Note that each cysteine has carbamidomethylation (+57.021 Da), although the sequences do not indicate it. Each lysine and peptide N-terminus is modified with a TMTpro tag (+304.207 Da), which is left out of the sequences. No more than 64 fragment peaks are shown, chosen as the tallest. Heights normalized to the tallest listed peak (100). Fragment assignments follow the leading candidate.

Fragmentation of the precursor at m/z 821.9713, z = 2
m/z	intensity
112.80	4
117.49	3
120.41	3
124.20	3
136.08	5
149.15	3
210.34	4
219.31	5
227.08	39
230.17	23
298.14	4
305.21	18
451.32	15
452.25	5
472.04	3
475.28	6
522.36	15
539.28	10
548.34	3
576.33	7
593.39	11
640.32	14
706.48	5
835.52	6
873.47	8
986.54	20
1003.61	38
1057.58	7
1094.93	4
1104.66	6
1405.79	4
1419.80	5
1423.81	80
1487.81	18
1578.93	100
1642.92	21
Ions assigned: 1003.61 = y7, 1642.92 = p, 986.54 = b7-CH4SO, 305.21 = whole tag, 522.36 = y2, 451.32 = y1, 640.32 = b3, 593.39 = y3, 539.28 = b2, 873.47 = b6-CH4SO, 576.33 = b3-CH4SO, 1057.58 = b8-CH4SO, 1104.66 = y8, 475.28 = b2-CH4SO, 835.52 = y5, 452.25 = b1, 706.48 = y4, 298.14 = internal PAE
Candidate peptides:
  M[+15.9949]STPAEIAAK | high, 99%
Modifications: oxidation on M1 | Formula: C59[13C]14H125N13[15N]4O22S | Calculated mass: 1641.9257 Da | Error: +1.4 ppm | Intensity explained: 41% | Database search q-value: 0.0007 | Observed mass: 1641.928 Da | Order not fixed by the main ion series: P4-A5

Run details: Proteolysis was carried out with trypsin. Data were collected on Orbitrap Exploris 480. The software merged each recognised isotope cluster into one peak at charge 1.